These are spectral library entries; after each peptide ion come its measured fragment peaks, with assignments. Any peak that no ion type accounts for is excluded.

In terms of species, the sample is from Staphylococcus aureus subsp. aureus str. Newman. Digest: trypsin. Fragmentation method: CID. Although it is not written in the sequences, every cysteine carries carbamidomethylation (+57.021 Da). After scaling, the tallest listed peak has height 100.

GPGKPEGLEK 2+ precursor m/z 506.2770
276.151 / 2.5 (y2), 322.196 / 17.1 (b4-H2O),
340.217 / 8.5 (b4), 400.740 / 5.1 (y7^2+),
446.271 / 8.5 (y4), 566.303 / 4.8 (b6),
672.367 / 100.0 (y6), 736.391 / 7.3 (b8),
800.459 / 4.8 (y7), 857.501 / 11.9 (y8),
865.477 / 16.6 (b9)
Estimated confidence: almost certain